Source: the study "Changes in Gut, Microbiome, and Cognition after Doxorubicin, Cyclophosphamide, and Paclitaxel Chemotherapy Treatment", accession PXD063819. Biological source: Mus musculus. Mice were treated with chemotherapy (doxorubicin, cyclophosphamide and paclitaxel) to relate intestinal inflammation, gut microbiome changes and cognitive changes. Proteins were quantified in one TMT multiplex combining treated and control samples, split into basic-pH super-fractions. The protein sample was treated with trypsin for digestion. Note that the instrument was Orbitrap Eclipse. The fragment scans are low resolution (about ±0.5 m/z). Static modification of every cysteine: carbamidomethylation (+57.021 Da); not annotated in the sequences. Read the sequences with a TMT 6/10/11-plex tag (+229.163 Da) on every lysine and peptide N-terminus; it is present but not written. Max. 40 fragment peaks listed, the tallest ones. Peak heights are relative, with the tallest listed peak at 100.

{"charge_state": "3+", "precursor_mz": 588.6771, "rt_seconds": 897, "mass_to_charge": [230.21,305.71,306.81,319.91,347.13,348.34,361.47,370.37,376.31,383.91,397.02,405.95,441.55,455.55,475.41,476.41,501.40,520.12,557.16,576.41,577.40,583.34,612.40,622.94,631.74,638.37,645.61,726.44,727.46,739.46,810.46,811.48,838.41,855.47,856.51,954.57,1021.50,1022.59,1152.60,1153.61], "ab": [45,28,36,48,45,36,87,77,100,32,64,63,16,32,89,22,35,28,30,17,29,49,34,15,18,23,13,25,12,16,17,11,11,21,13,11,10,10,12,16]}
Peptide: LASHTAVENHVK
Assignment confidence: firm
Also possible: none found
Modified residues: only the fixed ones | Chemical formula: C72[13C]8H132N20[15N]2O22 | Cleavages seen: 9 of 11 | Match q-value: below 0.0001 | Source protein: Ribose-5-phosphate isomerase (Rpia, P47968) | Position in protein: 77-88 | Taxon: Mus musculus | Stretches of unproven order: L1-S3
Ion assignments:
y1 +K: 376.31
y2 +V: 475.41
y3 +H: 612.40
y3^2+: 306.81
y4 +N: 726.44
y5 +E: 855.47
y6 +V: 954.57
b3 +LAS: 501.40
b4 +H: 638.37
b4^2+: 319.91
b5 +T: 739.46
b5^2+: 370.37
b6 +A: 810.46
b6^2+: 405.95
b7^2+ +V: 455.55
b8^2+ +E: 520.12
b9 +N: 1152.60
b10^2+ +H: 645.61
y5-NH3: 838.41
y2 M+1: 476.41
y4 M+1: 727.46
b6 M+1: 811.48
y5 M+1: 856.51